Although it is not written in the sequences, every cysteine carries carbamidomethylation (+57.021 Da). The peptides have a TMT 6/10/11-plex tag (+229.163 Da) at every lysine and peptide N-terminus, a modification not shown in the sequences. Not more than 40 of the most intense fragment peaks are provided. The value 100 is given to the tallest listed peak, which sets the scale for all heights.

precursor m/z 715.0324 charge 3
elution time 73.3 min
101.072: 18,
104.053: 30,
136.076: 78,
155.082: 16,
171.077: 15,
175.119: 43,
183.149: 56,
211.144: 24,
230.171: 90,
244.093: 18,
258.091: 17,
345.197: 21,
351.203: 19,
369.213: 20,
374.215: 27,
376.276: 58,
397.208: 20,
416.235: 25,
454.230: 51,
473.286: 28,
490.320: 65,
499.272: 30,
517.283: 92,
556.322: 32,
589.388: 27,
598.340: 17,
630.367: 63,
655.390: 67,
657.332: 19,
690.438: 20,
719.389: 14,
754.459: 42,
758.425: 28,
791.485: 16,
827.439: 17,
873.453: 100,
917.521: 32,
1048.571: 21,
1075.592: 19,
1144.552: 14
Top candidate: DATLQDMGTYVVM[Oxidation]VGAAR
Probability: 0.99
Runners-up: none in contention
Elemental formula: C88[13C]4H152N23[15N]O30S2 | Error: +4.7 ppm | Explained intensity: 65% | Cleavages seen: 10 of 17 | Species: Mus musculus | Neutral mass: 2142.075 Da | Order not shown by the fragments: M7-V11, V12-M13, G15-A17
Assignments:
imm(Q): 101.072
imm(M): 104.053
imm(Y): 136.076
y1: 175.119
whole tag: 230.171
internal QD: 244.093
b1: 345.197
y4: 374.215
b2: 416.235
y5: 473.286
b3-H2O: 499.272
b3: 517.283
y6-CH4SO: 556.322
b4: 630.367
y7-CH4SO: 655.390
y7: 719.389
y8-CH4SO: 754.459
b5: 758.425
b6: 873.453
y9-CH4SO: 917.521
y11-CH4SO: 1075.592
b9-H2O: 1144.552

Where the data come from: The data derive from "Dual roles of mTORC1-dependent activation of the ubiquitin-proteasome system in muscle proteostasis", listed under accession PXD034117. Sample: Mus musculus. Sample conditions: material: skeletal muscle. Proteolysis was carried out with trypsin. Analysis was carried out on Q Exactive HF.